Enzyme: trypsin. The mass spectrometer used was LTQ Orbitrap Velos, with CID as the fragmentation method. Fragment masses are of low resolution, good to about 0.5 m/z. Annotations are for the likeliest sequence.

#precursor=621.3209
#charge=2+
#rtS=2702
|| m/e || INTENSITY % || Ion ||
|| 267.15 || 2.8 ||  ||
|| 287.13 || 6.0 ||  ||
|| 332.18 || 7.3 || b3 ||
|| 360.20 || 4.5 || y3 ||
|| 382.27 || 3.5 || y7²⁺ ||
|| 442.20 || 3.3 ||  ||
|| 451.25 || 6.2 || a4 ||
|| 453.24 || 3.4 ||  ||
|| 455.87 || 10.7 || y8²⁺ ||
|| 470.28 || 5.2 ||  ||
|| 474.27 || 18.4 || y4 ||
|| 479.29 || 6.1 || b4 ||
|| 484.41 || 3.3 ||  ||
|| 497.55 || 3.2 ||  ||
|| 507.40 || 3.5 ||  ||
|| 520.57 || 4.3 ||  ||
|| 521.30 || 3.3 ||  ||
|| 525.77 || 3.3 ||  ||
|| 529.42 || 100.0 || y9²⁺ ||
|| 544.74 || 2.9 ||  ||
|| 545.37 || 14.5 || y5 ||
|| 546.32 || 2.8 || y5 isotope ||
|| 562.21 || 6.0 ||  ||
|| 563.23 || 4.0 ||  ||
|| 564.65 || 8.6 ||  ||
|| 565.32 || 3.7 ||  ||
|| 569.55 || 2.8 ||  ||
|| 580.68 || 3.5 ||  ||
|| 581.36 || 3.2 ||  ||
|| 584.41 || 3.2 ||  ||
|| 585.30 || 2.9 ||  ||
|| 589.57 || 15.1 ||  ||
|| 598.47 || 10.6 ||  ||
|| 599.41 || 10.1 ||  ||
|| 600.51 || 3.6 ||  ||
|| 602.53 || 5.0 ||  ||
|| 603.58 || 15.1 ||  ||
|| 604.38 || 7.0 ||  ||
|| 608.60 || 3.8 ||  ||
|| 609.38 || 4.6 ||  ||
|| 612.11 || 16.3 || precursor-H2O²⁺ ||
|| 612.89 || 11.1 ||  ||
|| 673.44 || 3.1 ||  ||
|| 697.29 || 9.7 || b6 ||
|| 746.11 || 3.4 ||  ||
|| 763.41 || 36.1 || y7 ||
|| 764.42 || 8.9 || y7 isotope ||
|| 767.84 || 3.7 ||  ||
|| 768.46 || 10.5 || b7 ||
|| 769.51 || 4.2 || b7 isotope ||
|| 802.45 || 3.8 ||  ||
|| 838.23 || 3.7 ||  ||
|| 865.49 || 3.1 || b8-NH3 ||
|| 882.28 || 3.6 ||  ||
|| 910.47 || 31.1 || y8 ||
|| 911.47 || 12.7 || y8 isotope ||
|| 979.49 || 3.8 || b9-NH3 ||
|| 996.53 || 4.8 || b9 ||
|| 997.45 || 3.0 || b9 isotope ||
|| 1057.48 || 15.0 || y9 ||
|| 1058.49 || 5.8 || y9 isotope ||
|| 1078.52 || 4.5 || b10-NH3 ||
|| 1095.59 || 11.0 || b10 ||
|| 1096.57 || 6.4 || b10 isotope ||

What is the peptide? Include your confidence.
LAFFM(ox)AANNVK
Conf.: 99%
Competing matches: n/a

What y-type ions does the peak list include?
y3, y4, y5, y7, y8 and y9.

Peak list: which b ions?
b3, b4, b6, b7, b9 and b10.

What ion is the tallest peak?
The signal at m/z 529.42 corresponds to y9²⁺, namely the last 9 residues (FFMAANNVK), charge 2+.

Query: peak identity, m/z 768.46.
m/z 768.46 is assigned as b7, that is, the first 7 residues (LAFFMAA), charge 1+.